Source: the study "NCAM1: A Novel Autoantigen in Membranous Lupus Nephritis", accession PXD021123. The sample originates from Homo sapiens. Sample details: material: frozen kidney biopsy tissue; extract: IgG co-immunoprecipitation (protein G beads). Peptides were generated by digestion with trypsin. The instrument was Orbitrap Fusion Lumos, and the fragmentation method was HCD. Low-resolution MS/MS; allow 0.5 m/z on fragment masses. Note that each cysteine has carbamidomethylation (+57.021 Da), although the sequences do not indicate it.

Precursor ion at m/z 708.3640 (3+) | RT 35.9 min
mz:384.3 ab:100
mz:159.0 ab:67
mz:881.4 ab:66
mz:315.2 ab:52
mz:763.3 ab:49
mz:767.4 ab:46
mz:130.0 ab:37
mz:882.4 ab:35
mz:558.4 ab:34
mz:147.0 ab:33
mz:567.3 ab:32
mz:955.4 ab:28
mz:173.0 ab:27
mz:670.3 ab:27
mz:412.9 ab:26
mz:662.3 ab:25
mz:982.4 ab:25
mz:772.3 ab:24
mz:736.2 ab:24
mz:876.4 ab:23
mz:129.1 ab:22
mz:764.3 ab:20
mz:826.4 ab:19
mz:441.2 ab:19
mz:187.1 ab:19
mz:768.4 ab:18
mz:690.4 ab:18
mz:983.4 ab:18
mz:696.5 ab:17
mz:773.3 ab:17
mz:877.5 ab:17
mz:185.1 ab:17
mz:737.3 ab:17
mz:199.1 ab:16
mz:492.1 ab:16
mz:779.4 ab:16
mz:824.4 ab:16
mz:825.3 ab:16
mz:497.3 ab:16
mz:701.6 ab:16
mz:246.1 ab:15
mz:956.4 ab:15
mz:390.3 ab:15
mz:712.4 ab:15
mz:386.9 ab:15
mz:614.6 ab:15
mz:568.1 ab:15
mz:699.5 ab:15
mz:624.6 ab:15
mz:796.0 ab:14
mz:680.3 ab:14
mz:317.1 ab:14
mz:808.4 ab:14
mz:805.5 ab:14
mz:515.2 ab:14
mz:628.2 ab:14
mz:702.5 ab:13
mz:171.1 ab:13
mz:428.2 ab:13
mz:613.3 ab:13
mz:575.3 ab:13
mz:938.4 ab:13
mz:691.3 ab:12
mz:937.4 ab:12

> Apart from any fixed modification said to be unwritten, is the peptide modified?
Nope.

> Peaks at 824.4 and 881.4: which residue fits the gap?
The observed gap, 57.0, agrees with the residue mass of glycine (G), 57.0.

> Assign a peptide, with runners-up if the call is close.
ATGSPTPTLEWTGGPGGQLPAK
Match confidence: 0.99

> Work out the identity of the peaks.
y1	147.0
y3	315.2
y4	428.2
y6	613.3
y7	670.3
y8	767.4
y8 2+	384.3
y9	824.4
y9 2+	412.9
y10	881.4
y10 2+	441.2
y11	982.4
b2	173.0
b4	317.1
b6	515.2
b9	826.4
b10	955.4
y1-H2O	129.1
y1-NH3	130.0
b9-H2O	808.4
b10-H2O	937.4
immonium W	159.0
y8 13C	768.4
y10 13C	882.4
b10 13C	956.4
y11 13C	983.4

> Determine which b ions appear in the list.
b2, b4, b6, b9 and b10.

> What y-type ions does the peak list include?
y1, y3, y4, y6, y7, y8, y9, y10 and y11.